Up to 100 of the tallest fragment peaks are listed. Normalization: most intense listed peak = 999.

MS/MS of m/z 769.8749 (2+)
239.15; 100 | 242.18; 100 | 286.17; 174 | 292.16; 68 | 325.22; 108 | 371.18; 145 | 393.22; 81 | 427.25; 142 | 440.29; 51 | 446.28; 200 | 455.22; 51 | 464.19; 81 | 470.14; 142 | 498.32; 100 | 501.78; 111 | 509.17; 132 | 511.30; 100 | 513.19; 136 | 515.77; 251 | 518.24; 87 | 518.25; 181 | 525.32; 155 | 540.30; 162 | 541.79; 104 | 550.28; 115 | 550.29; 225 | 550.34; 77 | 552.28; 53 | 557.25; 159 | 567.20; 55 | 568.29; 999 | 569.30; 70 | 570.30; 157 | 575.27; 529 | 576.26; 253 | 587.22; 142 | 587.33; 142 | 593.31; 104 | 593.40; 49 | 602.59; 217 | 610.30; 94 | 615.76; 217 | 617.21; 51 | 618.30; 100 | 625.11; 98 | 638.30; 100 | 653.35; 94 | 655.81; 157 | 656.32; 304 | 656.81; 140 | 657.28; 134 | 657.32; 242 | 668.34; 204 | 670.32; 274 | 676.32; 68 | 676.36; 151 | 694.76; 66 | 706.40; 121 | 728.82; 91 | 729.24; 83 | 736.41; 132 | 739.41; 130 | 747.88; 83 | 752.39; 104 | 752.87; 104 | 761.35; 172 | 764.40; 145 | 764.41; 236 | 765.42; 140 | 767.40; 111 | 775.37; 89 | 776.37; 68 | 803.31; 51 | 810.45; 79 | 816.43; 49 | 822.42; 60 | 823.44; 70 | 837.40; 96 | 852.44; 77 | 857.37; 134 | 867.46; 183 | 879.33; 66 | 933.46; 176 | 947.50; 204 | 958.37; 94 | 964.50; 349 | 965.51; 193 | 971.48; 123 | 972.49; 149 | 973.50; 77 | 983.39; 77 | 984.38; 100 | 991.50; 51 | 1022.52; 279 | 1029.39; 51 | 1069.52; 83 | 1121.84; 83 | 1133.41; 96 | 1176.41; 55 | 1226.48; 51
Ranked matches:
- HTESLPVSLGPESW (prob. 99%)
PTMs: none | Molecular formula: C69H103N17O23 | Bonds covered: 7 of 13 | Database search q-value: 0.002 | Protein: Bcl-2-like protein 13 (BCL2L13, Q9BXK5) | Position in protein: 263-276 | Neutral mass: 1537.735 Da
Explained peaks: b2 at 239.15, y2 at 292.16, a4 at 427.25, b4 at 455.22, y4 at 518.25, a5 at 540.30, b5-H2O at 550.29, y5-H2O at 557.25, b5 at 568.29, b5+i at 569.30, y5 at 575.27, y5+i at 576.26, y6-H2O at 670.32, b7 at 764.41, b7+i at 765.42, y7 at 775.37, a8 at 823.44, b9 at 964.50, b9+i at 965.51, y9 at 971.48

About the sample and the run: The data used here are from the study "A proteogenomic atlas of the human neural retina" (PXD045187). The specimen is from Homo sapiens. Experimental condition: material: neural retina; clinical group: healthy (no visual impairment). The protease here was chymotrypsin. Source instrument: timsTOF Pro 2. Low-resolution MS/MS; allow 0.5 m/z on fragment masses.